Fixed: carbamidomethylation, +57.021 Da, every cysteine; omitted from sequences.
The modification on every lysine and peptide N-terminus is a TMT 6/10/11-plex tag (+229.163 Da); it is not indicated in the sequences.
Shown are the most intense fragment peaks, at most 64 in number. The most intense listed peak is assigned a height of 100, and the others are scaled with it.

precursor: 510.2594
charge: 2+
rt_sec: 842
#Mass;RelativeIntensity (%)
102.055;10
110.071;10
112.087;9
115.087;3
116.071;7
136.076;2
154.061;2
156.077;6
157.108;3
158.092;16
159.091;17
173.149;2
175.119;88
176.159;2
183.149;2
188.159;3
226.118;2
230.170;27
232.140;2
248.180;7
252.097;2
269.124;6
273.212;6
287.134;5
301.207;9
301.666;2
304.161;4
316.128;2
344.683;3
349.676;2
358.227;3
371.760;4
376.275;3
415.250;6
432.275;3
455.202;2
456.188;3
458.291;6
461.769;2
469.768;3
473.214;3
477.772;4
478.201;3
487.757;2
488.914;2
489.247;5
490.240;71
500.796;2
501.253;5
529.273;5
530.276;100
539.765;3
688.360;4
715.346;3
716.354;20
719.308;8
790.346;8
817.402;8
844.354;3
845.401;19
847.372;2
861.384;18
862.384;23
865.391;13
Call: AGGDWER (0.99)
Bonds covered: 6 of 6
Precursor neutral mass: 1018.504 Da
Matched peaks: 530.28 -> b4, 175.12 -> y1, 490.24 -> y3, 230.17 -> intact tag, 716.35 -> b5, 845.40 -> b6, 159.09 -> Imm-W, 158.09 -> y1-NH3, 102.06 -> Imm-E, 112.09 -> Imm-R-NH3, 301.21 -> b1, 719.31 -> y6, 817.40 -> a6, 273.21 -> a1, 415.25 -> b3, 287.13 -> y2-NH3, 501.25 -> precursor-H2O(2+), 688.36 -> a5, 304.16 -> y2, 473.21 -> y3-NH3, 358.23 -> b2, 157.11 -> y1-H2O, 316.13 -> internal-WE

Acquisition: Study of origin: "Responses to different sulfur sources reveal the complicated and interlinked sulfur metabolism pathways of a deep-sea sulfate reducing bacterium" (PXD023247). Biological source: Oceanidesulfovibrio marinus. Conditions of this sample: run type: fraction series; strain: CS1; material: cells. The peptides come from proteins digested with trypsin. Instrument: Q Exactive Plus, HCD.